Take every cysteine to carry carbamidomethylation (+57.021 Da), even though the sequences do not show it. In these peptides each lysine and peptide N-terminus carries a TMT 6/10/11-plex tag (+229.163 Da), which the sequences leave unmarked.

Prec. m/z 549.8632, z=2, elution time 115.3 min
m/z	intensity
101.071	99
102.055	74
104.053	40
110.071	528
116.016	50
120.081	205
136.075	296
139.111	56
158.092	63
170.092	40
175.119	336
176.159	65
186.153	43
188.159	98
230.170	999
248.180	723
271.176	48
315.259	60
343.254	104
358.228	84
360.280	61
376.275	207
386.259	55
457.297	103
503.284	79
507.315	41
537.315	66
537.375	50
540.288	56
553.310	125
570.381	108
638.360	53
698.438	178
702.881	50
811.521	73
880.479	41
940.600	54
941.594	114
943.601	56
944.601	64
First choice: QVLQLLR
Certainty: about even
Alternatives: QVLQILR (about even)
The I/L forms fit the peaks equally well.
Peak identities (best match):
101.071	99	imm(Q)
102.055	74	n/a
104.053	40	n/a
110.071	528	n/a
116.016	50	n/a
120.081	205	n/a
136.075	296	n/a
139.111	56	n/a
158.092	63	y1-NH3+
170.092	40	n/a
175.119	336	y1+
176.159	65	n/a
186.153	43	n/a
188.159	98	n/a
230.170	999	tag ion
248.180	723	n/a
271.176	48	y2-NH3+
315.259	60	n/a
343.254	104	n/a
358.228	84	b1+
360.280	61	n/a
376.275	207	n/a
386.259	55	n/a
457.297	103	b2+
503.284	79	n/a
507.315	41	n/a
537.315	66	n/a
537.375	50	n/a
540.288	56	n/a
553.310	125	n/a
570.381	108	b3+
638.360	53	n/a
698.438	178	b4+
702.881	50	n/a
811.521	73	b5+
880.479	41	n/a
940.600	54	n/a
941.594	114	n/a
943.601	56	n/a
944.601	64	n/a

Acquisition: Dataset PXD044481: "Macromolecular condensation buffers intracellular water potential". The sample comes from Mus musculus. The proteins were cleaved with trypsin. Instrument: Q Exactive, HCD.